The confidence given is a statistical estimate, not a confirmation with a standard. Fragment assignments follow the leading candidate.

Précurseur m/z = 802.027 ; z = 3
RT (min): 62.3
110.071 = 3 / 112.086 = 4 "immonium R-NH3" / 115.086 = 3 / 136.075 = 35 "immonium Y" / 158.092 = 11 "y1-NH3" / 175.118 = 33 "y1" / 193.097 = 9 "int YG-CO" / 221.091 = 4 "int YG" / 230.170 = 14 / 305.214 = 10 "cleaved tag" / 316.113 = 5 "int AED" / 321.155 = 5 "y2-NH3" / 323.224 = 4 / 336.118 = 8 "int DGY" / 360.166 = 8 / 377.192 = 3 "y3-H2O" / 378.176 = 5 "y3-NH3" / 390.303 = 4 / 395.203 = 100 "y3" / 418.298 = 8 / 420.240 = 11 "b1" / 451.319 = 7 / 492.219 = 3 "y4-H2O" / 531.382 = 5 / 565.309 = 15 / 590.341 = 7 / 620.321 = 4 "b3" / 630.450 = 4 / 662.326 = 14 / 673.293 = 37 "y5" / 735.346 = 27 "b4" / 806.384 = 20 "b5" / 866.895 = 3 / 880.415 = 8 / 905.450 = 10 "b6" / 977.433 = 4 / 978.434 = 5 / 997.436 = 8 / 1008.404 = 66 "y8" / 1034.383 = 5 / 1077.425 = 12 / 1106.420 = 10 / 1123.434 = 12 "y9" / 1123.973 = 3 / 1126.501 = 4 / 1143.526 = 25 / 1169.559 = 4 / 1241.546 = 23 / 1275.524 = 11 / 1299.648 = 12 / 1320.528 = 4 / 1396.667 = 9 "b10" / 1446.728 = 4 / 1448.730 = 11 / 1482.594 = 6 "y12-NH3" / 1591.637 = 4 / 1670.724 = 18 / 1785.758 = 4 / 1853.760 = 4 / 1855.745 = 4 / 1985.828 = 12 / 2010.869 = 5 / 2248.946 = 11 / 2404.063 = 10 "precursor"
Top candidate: [TMTpro]-DAEDAVYGRDGYDYDGYR
Confidence: 99%
Modifications: a TMTpro tag on the N-terminus
Calculated monoisotopic mass: 2403.0576 Da
Intensity explained: 59%
Bonds covered: 10 of 17
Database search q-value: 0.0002
Protein match: Serine/arginine-rich splicing factor 1 (Srsf1, Q6PDM2)
Taxon: Mus musculus
Neutral mass: 2403.059 Da

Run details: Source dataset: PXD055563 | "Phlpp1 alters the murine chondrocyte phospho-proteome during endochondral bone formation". The sample was sourced from Mus musculus. Experimental condition: material: chondrocytes; extract: total protein (unenriched); fraction: 04. The peptides result from digestion with trypsin. Instrument of acquisition: Orbitrap Fusion Lumos.